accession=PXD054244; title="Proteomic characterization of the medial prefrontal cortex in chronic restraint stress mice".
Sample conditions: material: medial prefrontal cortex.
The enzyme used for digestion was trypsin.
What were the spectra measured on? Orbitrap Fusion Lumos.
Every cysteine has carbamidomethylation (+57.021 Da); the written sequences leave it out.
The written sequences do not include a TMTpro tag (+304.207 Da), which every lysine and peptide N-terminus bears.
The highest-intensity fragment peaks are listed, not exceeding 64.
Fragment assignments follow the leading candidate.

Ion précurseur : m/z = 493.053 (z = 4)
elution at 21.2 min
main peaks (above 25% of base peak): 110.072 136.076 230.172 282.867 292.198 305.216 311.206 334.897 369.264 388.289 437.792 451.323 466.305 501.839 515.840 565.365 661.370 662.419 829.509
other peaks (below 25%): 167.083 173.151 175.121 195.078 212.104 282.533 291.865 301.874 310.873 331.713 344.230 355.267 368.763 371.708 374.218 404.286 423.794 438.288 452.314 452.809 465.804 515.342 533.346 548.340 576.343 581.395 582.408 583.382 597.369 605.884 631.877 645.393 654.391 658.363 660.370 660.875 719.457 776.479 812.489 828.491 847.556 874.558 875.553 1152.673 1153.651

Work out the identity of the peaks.
y1 (451.323), y2 (565.365), y3 (662.419), y3++ (331.713), b1++ (369.264), b2++ (437.792), b2+++ (292.198), b3++ (466.305), b3+++ (311.206), b4++ (515.840), b4+++ (344.230), b5++ (597.369), b6++ (654.391), y2-NH3 (548.340), y3-NH3 (645.393), int NP (212.104), H immonium (110.072), Y immonium (136.076), whole tag (305.216)

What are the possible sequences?
KHGVYNPNK [99%]

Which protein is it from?
Malate dehydrogenase, mitochondrial (Mdh2, P08249), residues 157 to 165.

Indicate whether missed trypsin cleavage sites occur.
Uncut after K1; total 1.